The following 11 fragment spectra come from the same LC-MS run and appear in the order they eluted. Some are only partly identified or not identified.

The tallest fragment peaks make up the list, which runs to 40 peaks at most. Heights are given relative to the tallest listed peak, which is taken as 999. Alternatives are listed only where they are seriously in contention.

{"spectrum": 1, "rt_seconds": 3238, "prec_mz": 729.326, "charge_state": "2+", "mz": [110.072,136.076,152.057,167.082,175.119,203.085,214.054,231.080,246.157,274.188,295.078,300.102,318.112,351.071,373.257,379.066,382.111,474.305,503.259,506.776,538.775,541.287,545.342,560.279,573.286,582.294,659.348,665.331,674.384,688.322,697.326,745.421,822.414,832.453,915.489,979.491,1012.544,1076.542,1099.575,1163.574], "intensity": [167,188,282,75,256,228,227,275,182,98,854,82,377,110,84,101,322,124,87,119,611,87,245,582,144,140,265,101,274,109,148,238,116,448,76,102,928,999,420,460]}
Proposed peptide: MM[Dioxidation]SPM[Oxidation]SAEATVVR
How sure: tentative
Runners-up: M[Dioxidation]MSPM[Oxidation]SAEATVVR [doubtful]
Annotated peaks, taking the likeliest candidate: 175.119: y1+, 274.188: y2+, 295.078: b2+, 373.257: y3+, 382.111: b3+, 474.305: y4+, 506.776: y10-CH4SO++, 538.775: y10++, 545.342: y5+, 573.286: y11-H2O++, 582.294: y11++, 674.384: y6+, 697.326: precursor-CH4SO++, 745.421: y7+, 832.453: y8+, 915.489: y9-CH4SO+, 979.491: y9+, 1012.544: y10-CH4SO+, 1076.542: y10+, 1099.575: y11-CH4SO+, 1163.574: y11+

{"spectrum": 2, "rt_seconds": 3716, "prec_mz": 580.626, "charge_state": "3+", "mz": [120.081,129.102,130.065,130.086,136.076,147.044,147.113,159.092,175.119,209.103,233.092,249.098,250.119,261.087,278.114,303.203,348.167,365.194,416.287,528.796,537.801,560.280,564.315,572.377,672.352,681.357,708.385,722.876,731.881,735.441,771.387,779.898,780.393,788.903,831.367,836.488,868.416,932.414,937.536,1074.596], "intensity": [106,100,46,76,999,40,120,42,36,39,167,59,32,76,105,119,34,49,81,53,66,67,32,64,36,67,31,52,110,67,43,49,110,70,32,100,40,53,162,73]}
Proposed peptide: YNTSEAHTTYGVIGVK
How sure: confident
Modifications: none | Theoretical neutral mass: 1738.8526 Da | Intensity explained: 77% | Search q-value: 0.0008 | Termini: one end was not made by the enzyme
Annotated peaks: 129.102: y1-H2O+, 130.086: y1-NH3+, 136.076: imm Y, 147.113: y1+, 209.103: internal AH, 250.119: a2+, 261.087: b2-NH3+, 278.114: b2+, 303.203: y3+, 416.287: y4+, 528.796: y10-H2O++, 537.801: y10++, 564.315: y11-H2O++, 572.377: y6+, 672.352: y13-H2O++, 681.357: y13++, 722.876: y14-H2O++, 731.881: y14++, 735.441: y7+, 779.898: y15-H2O++, 780.393: y15-NH3++, 788.903: y15++, 836.488: y8+, 937.536: y9+, 1074.596: y10+

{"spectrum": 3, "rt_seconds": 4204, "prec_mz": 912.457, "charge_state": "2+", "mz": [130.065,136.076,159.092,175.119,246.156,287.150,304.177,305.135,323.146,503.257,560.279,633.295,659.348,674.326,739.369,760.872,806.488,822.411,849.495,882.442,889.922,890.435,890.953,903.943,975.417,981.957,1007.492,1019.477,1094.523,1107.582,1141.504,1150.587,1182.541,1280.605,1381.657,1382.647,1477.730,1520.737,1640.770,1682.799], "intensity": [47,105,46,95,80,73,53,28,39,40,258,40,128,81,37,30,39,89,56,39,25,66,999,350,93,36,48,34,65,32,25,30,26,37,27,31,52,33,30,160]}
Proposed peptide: FRPGTDEGDYQVK[Carbamyl]LR
How sure: tentative
Annotated peaks: 136.076: imm Y, 175.119: y1+, 287.150: b2-NH3+, 304.177: b2+, 674.326: b6+, 760.872: y13++, 849.495: y6+, 903.943: precursor-NH3++, 975.417: b9+, 1150.587: y9+, 1520.737: y13+

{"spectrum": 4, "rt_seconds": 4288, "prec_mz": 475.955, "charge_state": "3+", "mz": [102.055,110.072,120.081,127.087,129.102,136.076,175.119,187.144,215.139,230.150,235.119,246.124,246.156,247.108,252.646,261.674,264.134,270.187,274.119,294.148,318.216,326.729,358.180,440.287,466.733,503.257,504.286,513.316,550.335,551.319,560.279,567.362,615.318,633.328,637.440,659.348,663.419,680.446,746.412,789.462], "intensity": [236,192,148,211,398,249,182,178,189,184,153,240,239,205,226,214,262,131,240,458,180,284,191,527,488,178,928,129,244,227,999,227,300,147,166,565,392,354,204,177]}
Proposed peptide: K[Carbamyl]AKPVLLEPIM[Oxidation]K
How sure: doubtful
Runners-up: KAK[Carbamyl]PVLLEPIM[Oxidation]K [doubtful]
Annotated peaks, taking the likeliest candidate: 102.055: imm E, 129.102: y1-H2O+, 230.150: y2-CH4SO+, 252.646: y4++, 294.148: y2+, 358.180: internal PIM[Oxidation], 440.287: y4-CH4SO+, 504.286: y4+, 550.335: b5-NH3+, 567.362: b5+, 615.318: y5-H2O+, 633.328: y5+, 663.419: b6-NH3+, 680.446: b6+, 746.412: y6+

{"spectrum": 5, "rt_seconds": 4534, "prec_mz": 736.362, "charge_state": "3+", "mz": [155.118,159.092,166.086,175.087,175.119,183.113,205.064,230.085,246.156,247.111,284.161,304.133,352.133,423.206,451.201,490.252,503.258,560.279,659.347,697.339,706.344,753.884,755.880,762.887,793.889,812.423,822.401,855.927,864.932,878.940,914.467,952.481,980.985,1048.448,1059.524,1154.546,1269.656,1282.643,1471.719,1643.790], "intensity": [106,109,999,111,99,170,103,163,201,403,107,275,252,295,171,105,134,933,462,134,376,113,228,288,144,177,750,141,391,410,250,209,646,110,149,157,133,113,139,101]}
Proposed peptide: VM[Oxidation]GFIGGTSDRPAPISDKEVD
How sure: fairly confident
Modifications: oxidation on M2 | Theoretical neutral mass: 2206.0576 Da | Intensity explained: 42% | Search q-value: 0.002 | Termini: one end was not made by the enzyme
Annotated peaks: 183.113: b2-CH4SO+, 247.111: b2+, 304.133: b3+, 352.133: internal M[Oxidation]GF, 423.206: a4+, 451.201: b4+, 490.252: y4+, 706.344: y13-NH3++, 793.889: y15++, 822.401: y16++, 878.940: y17++, 952.481: y18++, 980.985: y19++, 1643.790: y16+

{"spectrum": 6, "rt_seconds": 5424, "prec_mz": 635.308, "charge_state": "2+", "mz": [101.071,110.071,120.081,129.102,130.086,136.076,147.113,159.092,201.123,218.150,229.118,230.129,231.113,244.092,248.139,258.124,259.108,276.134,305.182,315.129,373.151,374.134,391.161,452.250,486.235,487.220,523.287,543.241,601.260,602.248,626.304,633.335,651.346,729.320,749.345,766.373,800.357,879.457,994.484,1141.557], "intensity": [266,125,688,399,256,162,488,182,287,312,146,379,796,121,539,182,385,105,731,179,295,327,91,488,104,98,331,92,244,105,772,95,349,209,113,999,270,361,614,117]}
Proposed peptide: QFN[Deamidated]LDQAFSAK
How sure: confident
Modifications: deamidation on N3 | Theoretical neutral mass: 1268.6037 Da | Intensity explained: 86% | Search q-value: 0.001
Annotated peaks: 101.071: a1+, 120.081: imm F, 129.102: y1-H2O+, 130.086: y1-NH3+, 147.113: y1+, 201.123: y2-NH3+, 218.150: y2+, 229.118: internal N[Deamidated]L, 244.092: internal DQ, 248.139: a2+, 258.124: b2-H2O+, 259.108: b2-NH3+, 276.134: b2+, 305.182: y3+, 315.129: internal DQA, 373.151: b3-H2O+, 374.134: b3-NH3+, 391.161: b3+, 452.250: y4+, 486.235: b4-H2O+, 487.220: b4-NH3+, 523.287: y5+, 601.260: b5-H2O+, 602.248: b5-NH3+, 626.304: precursor-H2O++, 633.335: y6-H2O+, 651.346: y6+, 729.320: b6-H2O+, 749.345: y7-NH3+, 766.373: y7+, 800.357: b7-H2O+, 879.457: y8+, 994.484: y9+, 1141.557: y10+

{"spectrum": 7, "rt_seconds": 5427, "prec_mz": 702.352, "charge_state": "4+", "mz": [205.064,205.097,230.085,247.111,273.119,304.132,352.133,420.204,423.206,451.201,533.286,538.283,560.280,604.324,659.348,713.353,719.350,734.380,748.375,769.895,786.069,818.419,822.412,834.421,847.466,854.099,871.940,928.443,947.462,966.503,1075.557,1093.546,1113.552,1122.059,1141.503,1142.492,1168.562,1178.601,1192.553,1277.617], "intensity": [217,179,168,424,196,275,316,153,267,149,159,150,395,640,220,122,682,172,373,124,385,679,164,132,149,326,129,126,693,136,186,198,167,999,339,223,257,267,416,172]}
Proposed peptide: unidentified

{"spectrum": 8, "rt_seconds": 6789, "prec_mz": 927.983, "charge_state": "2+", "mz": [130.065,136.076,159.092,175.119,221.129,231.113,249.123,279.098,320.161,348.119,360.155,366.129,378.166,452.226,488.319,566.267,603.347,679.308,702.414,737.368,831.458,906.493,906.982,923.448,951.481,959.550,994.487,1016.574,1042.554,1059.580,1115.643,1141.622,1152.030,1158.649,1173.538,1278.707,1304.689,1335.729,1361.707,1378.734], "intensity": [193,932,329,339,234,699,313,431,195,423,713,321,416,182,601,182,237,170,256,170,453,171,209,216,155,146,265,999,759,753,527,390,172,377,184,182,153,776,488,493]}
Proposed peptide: no reliable match

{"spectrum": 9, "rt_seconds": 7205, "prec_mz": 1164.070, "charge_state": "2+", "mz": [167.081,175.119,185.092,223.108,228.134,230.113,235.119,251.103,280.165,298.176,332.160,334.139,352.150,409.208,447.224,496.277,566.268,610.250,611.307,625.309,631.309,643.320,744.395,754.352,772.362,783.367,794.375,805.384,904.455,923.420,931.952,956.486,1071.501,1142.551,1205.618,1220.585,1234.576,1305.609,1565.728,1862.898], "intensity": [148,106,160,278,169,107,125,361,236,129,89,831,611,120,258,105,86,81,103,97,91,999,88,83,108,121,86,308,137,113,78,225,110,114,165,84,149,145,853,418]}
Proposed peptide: SYTLPSLPYAYDALEPHFDK
How sure: confident
Modifications: none | Theoretical neutral mass: 2326.1158 Da | Intensity explained: 81% | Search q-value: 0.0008 | Termini: one end was not made by the enzyme
Annotated peaks: 167.081: internal PS-H2O, 185.092: internal PS, 223.108: a2+, 235.119: internal PH, 251.103: b2+, 280.165: internal LPS-H2O, 298.176: internal LPS, 332.160: internal PYA, 334.139: b3-H2O+, 352.150: b3+, 409.208: y3+, 447.224: b4-H2O+, 610.250: internal PYAYD, 625.309: y5-H2O+, 631.309: b6-H2O+, 643.320: y5+, 744.395: b7-H2O+, 754.352: y6-H2O+, 772.362: y6+, 783.367: y13++, 931.952: y16++, 956.486: y8+, 1071.501: y9+, 1234.576: y10+, 1305.609: y11+, 1565.728: y13+, 1862.898: y16+

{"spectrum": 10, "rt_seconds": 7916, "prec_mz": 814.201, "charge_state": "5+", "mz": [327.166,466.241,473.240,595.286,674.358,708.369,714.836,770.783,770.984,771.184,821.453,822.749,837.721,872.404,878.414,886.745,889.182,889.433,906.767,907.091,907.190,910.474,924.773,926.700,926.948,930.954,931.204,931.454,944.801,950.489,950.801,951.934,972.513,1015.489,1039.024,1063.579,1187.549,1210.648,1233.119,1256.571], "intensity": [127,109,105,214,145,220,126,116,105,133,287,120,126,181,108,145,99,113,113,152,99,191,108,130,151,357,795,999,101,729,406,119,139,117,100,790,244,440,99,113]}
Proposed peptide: TDKPAFSFQGHPEASPGPHDAAPLFDHFIELIEQYR selected as M+2
How sure: fairly confident
Modifications: none | Theoretical neutral mass: 4063.9493 Da | Intensity explained: 42% | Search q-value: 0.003
Annotated peaks: 327.166: b3-H2O+, 466.241: y3+, 473.240: internal PLFD, 595.286: y4+, 674.358: y10++, 708.369: y5+, 821.453: y6+, 906.767: b26+++, 910.474: y14++, 950.489: y7+, 972.513: y16-H2O++, 1039.024: y17++, 1063.579: y8+, 1210.648: y9+, 1233.119: y21++

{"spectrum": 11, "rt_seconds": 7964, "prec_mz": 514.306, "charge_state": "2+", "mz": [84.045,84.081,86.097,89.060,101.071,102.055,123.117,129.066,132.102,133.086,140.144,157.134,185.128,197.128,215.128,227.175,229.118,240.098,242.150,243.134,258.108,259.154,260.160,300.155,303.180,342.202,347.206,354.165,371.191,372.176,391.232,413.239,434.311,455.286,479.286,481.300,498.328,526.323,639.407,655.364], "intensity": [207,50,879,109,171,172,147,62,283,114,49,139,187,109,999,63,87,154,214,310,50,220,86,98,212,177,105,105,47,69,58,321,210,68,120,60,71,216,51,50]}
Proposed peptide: LALDLLEQI
How sure: confident
Modifications: none | Theoretical neutral mass: 1026.5961 Da | Intensity explained: 55% | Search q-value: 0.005 | Termini: one end was not made by the enzyme
Annotated peaks: 84.045: imm E-H2O, 86.097: imm L/I, 101.071: imm Q, 102.055: imm E, 132.102: y1+, 157.134: a2+, 185.128: b2+, 242.150: y2-H2O+, 243.134: y2-NH3+, 260.160: y2+, 300.155: internal ALD, 342.202: internal LDL, 371.191: y3-H2O+, 372.176: y3-NH3+, 413.239: b4+, 455.286: internal LDLL, 498.328: a5+, 526.323: b5+, 639.407: b6+

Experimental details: Proteins were digested with trypsin. The peptide ions were fragmented by HCD; the mass spectrometer was Q Exactive HF.